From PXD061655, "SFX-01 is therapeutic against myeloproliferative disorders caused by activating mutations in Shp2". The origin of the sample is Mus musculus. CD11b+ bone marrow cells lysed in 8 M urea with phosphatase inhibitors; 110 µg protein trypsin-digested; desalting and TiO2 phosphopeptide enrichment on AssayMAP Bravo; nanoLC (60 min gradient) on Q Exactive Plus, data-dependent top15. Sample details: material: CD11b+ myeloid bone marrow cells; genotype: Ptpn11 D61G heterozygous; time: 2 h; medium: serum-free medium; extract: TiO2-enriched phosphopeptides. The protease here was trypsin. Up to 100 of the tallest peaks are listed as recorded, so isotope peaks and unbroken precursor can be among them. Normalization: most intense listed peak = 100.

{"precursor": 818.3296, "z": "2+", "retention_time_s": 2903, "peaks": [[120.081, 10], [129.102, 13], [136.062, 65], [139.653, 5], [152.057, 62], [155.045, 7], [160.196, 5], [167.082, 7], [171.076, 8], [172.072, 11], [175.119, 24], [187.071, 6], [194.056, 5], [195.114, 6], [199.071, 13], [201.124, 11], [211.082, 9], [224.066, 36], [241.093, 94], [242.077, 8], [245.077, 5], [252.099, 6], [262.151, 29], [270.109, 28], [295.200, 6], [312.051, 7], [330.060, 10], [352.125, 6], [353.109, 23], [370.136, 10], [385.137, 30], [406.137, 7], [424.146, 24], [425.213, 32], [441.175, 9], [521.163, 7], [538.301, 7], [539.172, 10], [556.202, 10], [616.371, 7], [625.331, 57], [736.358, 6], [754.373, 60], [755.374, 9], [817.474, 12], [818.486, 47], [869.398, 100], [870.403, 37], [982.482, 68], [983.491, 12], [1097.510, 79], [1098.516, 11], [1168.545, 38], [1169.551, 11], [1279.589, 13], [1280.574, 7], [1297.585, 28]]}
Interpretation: NGS[+79.9663]EADIDESLYSR (prob. 99%)
Modified residues: phosphorylation on S3
Formula: C63H99N18O31P
Calculated monoisotopic mass: 1634.6461 Da
Precursor error: -0.9 ppm
Matched intensity: 62%
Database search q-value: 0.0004
Source protein: Ubiquitin-like modifier-activating enzyme 1 (Uba1, Q02053)
Protein positions: 44-57
Species: Mus musculus
Observed mass: 1634.645 Da
Residues the ladder does not order: N1-G2
Fragment annotation:
175.12 → y1
262.15 → y2
425.21 → y3
538.30 → y4
625.33 → y5
754.37 → y6
869.40 → y7
982.48 → y8
1097.51 → y9
1168.55 → y10
1297.59 → y11
172.07 → b2
736.36 → y6-H2O
1279.59 → y11-H2O
1280.57 → y11-NH3
155.05 → b2-NH3
241.09 → b3-H3PO4
370.14 → b4-H3PO4
441.18 → b5-H3PO4
556.20 → b6-H3PO4
187.07 → AD internal
201.12 → SL internal
245.08 → DE internal
755.37 → y6 13C
870.40 → y7 13C
983.49 → y8 13C
1098.52 → y9 13C
1169.55 → y10 13C